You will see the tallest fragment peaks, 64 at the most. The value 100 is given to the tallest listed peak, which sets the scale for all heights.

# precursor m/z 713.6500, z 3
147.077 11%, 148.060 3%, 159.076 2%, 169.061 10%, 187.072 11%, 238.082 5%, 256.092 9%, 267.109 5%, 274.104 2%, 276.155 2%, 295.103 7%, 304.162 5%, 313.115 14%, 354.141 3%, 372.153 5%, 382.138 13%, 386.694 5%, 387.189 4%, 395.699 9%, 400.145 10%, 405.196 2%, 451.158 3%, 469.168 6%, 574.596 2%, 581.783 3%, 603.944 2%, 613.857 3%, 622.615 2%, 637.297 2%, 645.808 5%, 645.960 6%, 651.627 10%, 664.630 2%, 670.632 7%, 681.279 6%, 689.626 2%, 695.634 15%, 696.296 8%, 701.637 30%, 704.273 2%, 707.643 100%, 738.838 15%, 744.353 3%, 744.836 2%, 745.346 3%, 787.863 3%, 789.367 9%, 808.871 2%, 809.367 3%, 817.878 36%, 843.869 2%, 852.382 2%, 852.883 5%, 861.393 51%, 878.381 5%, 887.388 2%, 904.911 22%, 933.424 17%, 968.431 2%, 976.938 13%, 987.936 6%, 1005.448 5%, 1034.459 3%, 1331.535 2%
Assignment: EGSGSSGTGEQKEDQKEEKQ[+0.9840]
Probability: 98%
Mods: deamidation on Q20 | Theoretical neutral mass: 2137.9247 Da | Precursor mass error: +1.6 ppm | Bonds covered: 15 of 19 | From protein: Stress-70 protein, mitochondrial (HSPA9, P38646) | Organism: Homo sapiens | Observed mass: 2137.928 Da | Residues whose order the peaks leave open: G9-E10, E13-D14, Q15-E17
Peaks accounted for:
147.077 11% "n/a", 148.060 3% "y1", 159.076 2% "a2", 169.061 10% "b2-H2O", 187.072 11% "b2", 238.082 5% "n/a", 256.092 9% "b3-H2O", 267.109 5% "n/a", 274.104 2% "b3", 276.155 2% "y2", 295.103 7% "n/a", 304.162 5% "n/a", 313.115 14% "b4-H2O", 354.141 3% "n/a", 372.153 5% "n/a", 382.138 13% "n/a", 386.694 5% "y6-H2O(2+)", 387.189 4% "y3-H2O", 395.699 9% "y6(2+)", 400.145 10% "b5-H2O", 405.196 2% "y3", 451.158 3% "n/a", 469.168 6% "n/a", 574.596 2% "n/a", 581.783 3% "y9(2+)", 603.944 2% "n/a", 613.857 3% "n/a", 622.615 2% "y17(3+)", 637.297 2% "y10-NH3(2+)", 645.808 5% "y10(2+)", 645.960 6% "n/a", 651.627 10% "y18(3+)", 664.630 2% "n/a", 670.632 7% "y19(3+)", 681.279 6% "n/a", 689.626 2% "n/a", 695.634 15% "n/a", 696.296 8% "n/a", 701.637 30% "n/a", 704.273 2% "n/a", 707.643 100% "p-H2O(3+)", 738.838 15% "y12(2+)", 744.353 3% "n/a", 744.836 2% "n/a", 745.346 3% "n/a", 787.863 3% "n/a", 789.367 9% "y13(2+)", 808.871 2% "y14-H2O(2+)", 809.367 3% "y14-NH3(2+)", 817.878 36% "y14(2+)", 843.869 2% "n/a", 852.382 2% "y15-H2O(2+)", 852.883 5% "y15-NH3(2+)", 861.393 51% "y15(2+)", 878.381 5% "n/a", 887.388 2% "n/a", 904.911 22% "y16(2+)", 933.424 17% "y17(2+)", 968.431 2% "y18-NH3(2+)", 976.938 13% "y18(2+)", 987.936 6% "b19-NH3(2+)", 1005.448 5% "y19(2+)", 1034.459 3% "y8", 1331.535 2% "b14-H2O"

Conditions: Sample: Homo sapiens. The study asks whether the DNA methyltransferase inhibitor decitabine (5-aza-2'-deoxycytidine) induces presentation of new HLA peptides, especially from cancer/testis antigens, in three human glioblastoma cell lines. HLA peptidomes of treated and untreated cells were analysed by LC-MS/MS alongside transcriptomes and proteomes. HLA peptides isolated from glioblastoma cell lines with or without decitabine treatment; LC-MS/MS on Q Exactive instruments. Sample details: material: glioblastoma cell line cells. MS/MS fragmentation: HCD.